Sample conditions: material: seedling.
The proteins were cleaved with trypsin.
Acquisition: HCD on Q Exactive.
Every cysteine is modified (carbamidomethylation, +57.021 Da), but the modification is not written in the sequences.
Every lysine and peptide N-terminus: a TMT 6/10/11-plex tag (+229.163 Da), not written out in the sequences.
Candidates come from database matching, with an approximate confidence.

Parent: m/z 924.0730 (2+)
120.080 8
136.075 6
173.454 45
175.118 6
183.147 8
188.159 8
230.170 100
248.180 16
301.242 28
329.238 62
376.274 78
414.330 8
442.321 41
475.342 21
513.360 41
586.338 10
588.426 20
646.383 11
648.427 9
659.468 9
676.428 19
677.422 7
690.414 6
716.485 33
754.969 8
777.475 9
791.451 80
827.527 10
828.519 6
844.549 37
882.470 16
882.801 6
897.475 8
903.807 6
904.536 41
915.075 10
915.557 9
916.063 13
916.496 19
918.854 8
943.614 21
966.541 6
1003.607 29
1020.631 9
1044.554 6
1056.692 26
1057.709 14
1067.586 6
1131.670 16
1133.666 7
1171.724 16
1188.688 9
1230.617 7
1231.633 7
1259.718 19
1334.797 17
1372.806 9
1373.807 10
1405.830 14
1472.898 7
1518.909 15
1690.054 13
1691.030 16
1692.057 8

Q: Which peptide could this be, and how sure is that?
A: VLAYDLVQGALVK
How sure: 99%
Not ruled out: nothing close

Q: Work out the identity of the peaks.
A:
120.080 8 unassigned
136.075 6 immonium Y
173.454 45 unassigned
175.118 6 unassigned
183.147 8 unassigned
188.159 8 unassigned
230.170 100 whole tag
248.180 16 unassigned
301.242 28 a_1
329.238 62 b_1
376.274 78 y_1
414.330 8 a_2
442.321 41 b_2
475.342 21 y_2
513.360 41 b_3
586.338 10 unassigned
588.426 20 y_3
646.383 11 unassigned
648.427 9 a_4
659.468 9 y_4
676.428 19 b_4
677.422 7 unassigned
690.414 6 unassigned
716.485 33 y_5
754.969 8 unassigned
777.475 9 unassigned
791.451 80 b_5
827.527 10 y_6-NH3
828.519 6 unassigned
844.549 37 y_6
882.470 16 unassigned
882.801 6 unassigned
897.475 8 unassigned
903.807 6 unassigned
904.536 41 b_6
915.075 10 precursor-H2O++
915.557 9 precursor-NH3++
916.063 13 precursor-NH3++ iso1
916.496 19 unassigned
918.854 8 unassigned
943.614 21 y_7
966.541 6 unassigned
1003.607 29 b_7
1020.631 9 unassigned
1044.554 6 unassigned
1056.692 26 y_8
1057.709 14 unassigned
1067.586 6 unassigned
1131.670 16 b_8
1133.666 7 unassigned
1171.724 16 y_9
1188.688 9 b_9
1230.617 7 unassigned
1231.633 7 unassigned
1259.718 19 b_10
1334.797 17 y_10
1372.806 9 b_11
1373.807 10 b_11 iso1
1405.830 14 y_11
1472.898 7 unassigned
1518.909 15 y_12
1690.054 13 unassigned
1691.030 16 unassigned
1692.057 8 unassigned

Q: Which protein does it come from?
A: (thale cress) hypothetical protein (AN1_LOCUS17585, A0A654FMQ8), residues 82 to 94; the same sequence is also encoded elsewhere (other genes: 1).

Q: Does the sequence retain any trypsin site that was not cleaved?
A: The peptide contains none.